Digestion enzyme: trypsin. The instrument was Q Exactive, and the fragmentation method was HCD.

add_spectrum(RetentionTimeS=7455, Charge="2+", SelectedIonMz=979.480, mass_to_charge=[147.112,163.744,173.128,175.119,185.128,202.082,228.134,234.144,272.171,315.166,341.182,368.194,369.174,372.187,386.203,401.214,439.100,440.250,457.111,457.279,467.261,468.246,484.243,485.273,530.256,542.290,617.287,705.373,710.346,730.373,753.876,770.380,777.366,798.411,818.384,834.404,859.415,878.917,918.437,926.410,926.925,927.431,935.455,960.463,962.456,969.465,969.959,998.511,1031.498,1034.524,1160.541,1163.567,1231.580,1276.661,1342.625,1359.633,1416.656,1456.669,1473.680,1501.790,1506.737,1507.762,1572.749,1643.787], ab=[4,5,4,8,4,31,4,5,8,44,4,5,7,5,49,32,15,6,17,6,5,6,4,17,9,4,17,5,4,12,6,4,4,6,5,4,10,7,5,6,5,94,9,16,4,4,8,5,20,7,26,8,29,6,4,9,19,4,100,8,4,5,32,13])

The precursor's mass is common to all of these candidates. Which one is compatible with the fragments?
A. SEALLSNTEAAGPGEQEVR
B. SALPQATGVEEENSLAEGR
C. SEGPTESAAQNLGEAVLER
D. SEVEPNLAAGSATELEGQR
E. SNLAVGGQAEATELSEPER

It is E, SNLAVGGQAEATELSEPER.

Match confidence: 0.99
Annotated peaks: 175.119 y1, 401.214 y3, 530.256 y4, 617.287 y5, 730.373 y6, 859.415 y7, 960.463 y8, 1031.498 y9, 1160.541 y10, 1231.580 y11, 1359.633 y12, 1416.656 y13, 1473.680 y14, 1572.749 y15, 1643.787 y16, 202.082 b2, 315.166 b3, 386.203 b4, 485.273 b5, 542.290 b6, 798.411 b9, 368.194 b4-H2O, 369.174 b4-NH3, 467.261 b5-H2O, 468.246 b5-NH3, 710.346 b8-NH3, 457.279 a5, 185.128 int LA, 228.134 int NL